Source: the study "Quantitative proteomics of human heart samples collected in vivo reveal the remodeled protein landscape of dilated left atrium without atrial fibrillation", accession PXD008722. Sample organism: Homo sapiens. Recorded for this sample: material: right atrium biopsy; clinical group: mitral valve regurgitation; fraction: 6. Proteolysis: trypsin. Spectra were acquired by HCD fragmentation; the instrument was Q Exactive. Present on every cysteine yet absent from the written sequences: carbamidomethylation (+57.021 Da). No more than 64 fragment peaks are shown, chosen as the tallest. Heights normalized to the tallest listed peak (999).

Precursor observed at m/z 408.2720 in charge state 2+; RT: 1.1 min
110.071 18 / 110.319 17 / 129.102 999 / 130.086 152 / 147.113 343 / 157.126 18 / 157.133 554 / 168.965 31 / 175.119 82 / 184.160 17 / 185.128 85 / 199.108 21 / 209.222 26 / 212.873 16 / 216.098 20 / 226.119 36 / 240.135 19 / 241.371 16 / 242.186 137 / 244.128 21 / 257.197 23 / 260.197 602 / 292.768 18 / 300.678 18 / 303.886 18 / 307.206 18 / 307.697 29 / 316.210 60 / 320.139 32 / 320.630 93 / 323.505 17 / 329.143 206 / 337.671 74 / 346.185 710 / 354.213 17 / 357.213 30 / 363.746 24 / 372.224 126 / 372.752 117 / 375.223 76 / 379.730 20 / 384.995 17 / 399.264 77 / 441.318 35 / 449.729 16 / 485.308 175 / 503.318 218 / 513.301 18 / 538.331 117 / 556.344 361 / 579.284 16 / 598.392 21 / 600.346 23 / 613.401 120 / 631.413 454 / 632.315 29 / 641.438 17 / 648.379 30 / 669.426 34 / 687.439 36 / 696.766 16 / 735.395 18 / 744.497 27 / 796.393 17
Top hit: ALKKDLK
P(correct): 99%
Modifications: none
Bond coverage: 6 of 6
Protein: Microtubule-associated protein 1B (MAP1B, P46821)
Residues: 2234-2240
Taxon: Homo sapiens
Observed mass: 814.529 Da
Stretches of unproven order: none
Annotated peaks:
| m/z | ion |
|---|---|
| 129.102 | y1-H2O |
| 130.086 | y1-NH3 |
| 147.113 | y1 |
| 157.133 | a2 |
| 185.128 | b2 |
| 242.186 | y2-H2O |
| 244.128 | internal KD |
| 257.197 | internal KK |
| 260.197 | y2 |
| 307.206 | y5-H2O++ |
| 307.697 | y5-NH3++ |
| 316.210 | y5++ |
| 357.213 | y3-H2O |
| 363.746 | y6-H2O++ |
| 372.224 | internal KKD |
| 372.752 | y6++ |
| 375.223 | y3 |
| 399.264 | prec-H2O++ |
| 441.318 | b4 |
| 485.308 | y4-H2O |
| 503.318 | y4 |
| 538.331 | b5-H2O |
| 556.344 | b5 |
| 613.401 | y5-H2O |
| 631.413 | y5 |
| 641.438 | a6 |
| 669.426 | b6 |
| 744.497 | y6 |